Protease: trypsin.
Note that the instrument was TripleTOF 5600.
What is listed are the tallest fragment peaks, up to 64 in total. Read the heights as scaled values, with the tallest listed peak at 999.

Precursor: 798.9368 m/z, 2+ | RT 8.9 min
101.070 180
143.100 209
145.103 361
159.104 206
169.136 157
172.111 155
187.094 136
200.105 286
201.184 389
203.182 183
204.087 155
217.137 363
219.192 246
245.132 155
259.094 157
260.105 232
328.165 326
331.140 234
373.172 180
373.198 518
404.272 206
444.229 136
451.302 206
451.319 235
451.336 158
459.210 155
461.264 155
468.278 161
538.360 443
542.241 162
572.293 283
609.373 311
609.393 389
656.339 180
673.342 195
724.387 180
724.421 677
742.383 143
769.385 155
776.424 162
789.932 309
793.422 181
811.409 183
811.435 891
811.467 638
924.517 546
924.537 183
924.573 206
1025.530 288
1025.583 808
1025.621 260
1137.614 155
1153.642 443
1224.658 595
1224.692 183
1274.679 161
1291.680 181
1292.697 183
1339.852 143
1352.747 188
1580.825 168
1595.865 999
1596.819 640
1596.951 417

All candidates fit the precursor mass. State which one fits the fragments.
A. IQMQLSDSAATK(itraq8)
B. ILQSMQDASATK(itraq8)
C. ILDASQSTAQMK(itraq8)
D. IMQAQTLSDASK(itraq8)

Candidate D. Matches (b and y ions) = 3 for A, 2 for B, 2 for C and 15 for D.

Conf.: 99%
Assigned peaks:
- a2, 217.137
- b2, 245.132
- internal QAQ, 328.165
- b4, 444.229
- y1, 451.319
- y2, 538.360
- b5, 572.293
- y3, 609.393
- b6, 673.342
- y4, 724.421
- y11++, 742.383
- b7-NH3, 769.385
- precursor-H2O++, 789.932
- y5-H2O, 793.422
- y5, 811.435
- y6, 924.537
- y7, 1025.583
- y8, 1153.642
- y9, 1224.658
- y10, 1352.747